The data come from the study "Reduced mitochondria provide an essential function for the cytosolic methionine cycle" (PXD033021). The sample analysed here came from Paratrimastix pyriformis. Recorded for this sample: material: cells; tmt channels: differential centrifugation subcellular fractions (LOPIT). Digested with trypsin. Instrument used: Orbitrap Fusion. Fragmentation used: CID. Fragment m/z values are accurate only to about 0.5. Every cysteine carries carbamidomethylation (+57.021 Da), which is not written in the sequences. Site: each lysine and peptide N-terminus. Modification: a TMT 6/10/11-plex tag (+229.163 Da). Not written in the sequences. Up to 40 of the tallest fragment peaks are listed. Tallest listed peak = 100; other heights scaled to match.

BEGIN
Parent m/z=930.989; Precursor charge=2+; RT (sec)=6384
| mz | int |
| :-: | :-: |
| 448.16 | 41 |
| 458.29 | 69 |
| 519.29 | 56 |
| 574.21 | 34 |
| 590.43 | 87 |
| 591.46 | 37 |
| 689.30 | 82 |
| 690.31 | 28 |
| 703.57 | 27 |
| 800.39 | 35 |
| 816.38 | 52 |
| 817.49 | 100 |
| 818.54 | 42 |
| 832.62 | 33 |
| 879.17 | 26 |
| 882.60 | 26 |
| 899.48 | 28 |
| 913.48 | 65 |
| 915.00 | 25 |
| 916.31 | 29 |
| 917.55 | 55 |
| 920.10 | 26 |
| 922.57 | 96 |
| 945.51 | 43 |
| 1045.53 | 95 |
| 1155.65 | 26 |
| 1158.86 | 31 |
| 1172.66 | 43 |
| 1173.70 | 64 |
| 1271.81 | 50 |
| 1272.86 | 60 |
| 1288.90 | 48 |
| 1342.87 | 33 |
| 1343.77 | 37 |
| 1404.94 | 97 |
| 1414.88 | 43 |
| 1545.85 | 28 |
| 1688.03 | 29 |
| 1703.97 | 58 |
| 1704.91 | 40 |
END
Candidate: SMAAVQVEIEQAEAR 99%
Modified residues: only the fixed ones
Calculated mass: 1859.9614 Da
Intensity explained: 52%
Protein match: Uncharacterized protein (PAPYR_3203, A0ABQ8UN09)
Position in protein: 554-568
Residues whose order the peaks leave open: S1-M2, Q11-R15
Explained peaks:
448.16  b2
519.29  b3
574.21  y5
590.43  b4
591.46  b4 M+1
689.30  b5
690.31  b5 M+1
703.57  y6
800.39  b6-NH3
816.38  y7
817.49  b6
818.54  b6 M+1
899.48  b7-NH3
916.31  b7
945.51  y8
1045.53  b8
1155.65  y10-NH3
1158.86  b9
1172.66  y10
1271.81  y11
1342.87  y12